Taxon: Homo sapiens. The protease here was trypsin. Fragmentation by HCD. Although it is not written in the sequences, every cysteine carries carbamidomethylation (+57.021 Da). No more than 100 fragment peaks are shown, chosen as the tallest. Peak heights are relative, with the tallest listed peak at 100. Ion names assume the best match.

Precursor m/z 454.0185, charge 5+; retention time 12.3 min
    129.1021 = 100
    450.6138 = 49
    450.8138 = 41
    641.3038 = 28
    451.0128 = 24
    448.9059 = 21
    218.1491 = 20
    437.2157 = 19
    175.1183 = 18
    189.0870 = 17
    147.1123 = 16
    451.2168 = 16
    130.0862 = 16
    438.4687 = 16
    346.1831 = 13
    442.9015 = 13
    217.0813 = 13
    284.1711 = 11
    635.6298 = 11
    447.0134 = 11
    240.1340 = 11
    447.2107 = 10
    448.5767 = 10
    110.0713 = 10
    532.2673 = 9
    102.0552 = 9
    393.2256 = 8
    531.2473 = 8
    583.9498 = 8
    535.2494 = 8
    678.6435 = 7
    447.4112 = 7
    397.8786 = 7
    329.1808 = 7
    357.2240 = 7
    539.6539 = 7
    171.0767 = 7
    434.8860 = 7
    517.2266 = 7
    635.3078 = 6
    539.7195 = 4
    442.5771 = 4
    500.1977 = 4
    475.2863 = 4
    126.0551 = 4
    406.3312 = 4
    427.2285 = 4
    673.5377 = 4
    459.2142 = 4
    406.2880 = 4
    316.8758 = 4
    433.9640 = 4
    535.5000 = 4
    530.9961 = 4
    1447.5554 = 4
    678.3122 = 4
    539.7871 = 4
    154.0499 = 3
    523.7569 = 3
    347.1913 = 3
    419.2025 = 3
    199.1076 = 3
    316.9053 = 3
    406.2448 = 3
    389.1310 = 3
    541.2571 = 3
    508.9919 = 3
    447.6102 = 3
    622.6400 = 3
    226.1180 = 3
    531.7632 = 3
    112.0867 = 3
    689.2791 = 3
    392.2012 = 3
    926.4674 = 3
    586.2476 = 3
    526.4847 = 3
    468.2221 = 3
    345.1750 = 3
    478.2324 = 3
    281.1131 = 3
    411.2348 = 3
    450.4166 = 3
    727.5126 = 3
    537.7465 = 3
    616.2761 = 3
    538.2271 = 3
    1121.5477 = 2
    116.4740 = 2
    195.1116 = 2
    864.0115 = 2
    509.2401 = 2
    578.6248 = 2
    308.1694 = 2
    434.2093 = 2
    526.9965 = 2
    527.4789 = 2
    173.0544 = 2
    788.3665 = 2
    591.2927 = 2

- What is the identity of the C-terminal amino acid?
  Lysine, K.

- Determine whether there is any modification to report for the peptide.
  No modifications to list.

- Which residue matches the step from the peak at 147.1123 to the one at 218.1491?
  The gap is 71.0368, which matches alanine (A), residue mass 71.0371.

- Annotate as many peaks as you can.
  imm E 102.0552, y1-18 129.1021, y1-17 130.0862, y1 147.1123, b2-17 199.1076, y2 218.1491, y3-18 329.1808, b3 345.1750, y6^2+ 346.1831, y3 347.1913, int SEGD 389.1310, y10^3+ 397.8786, precursor-18^5+ 450.4166, precursor-17^5+ 450.6138, precursor-17^5+ iso1 450.8138, precursor-17^5+ iso2 451.0128, precursor-17^5+ iso3 451.2168, y8-18^2+ 459.2142, y8^2+ 468.2221, y4 475.2863, b5-17 500.1977, b5 517.2266, y9-17^2+ 523.7569, y9^2+ 532.2673, b10^2+ 538.2271, y15^3+ 583.9498, y17^3+ 641.3038, b7 689.2791, b14^2+ 788.3665

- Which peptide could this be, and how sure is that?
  {"KSEGDGDKEEKKEDSEKEAK": "confident, 99%"}

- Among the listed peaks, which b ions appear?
  b3, b5, b7, b10 and b14.